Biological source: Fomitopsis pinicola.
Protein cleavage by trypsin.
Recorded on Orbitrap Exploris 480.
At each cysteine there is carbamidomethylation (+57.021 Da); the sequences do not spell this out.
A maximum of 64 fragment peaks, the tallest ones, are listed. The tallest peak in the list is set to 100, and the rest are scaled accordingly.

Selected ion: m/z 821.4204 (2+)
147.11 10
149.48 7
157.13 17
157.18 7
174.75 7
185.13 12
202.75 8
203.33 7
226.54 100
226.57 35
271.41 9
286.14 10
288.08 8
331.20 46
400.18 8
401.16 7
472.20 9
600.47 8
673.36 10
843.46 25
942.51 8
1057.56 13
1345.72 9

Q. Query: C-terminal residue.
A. Residue: lysine (K).

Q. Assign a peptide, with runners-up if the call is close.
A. LADDGLDVAVNDIPSK, confident, 99%

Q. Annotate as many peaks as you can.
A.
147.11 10 y1
149.48 7 none
157.13 17 a2
157.18 7 none
174.75 7 none
185.13 12 b2
202.75 8 none
203.33 7 none
226.54 100 none
226.57 35 none
271.41 9 none
286.14 10 none
288.08 8 int(DDG)
331.20 46 y3
400.18 8 int(AVND)
401.16 7 none
472.20 9 b5
600.47 8 none
673.36 10 y6
843.46 25 y8
942.51 8 y9
1057.56 13 y10
1345.72 9 none

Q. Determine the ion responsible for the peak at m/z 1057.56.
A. The ion y10 accounts for m/z 1057.56: the last 10 residues (DVAVNDIPSK), charge 1+.

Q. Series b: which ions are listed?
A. b2 and b5.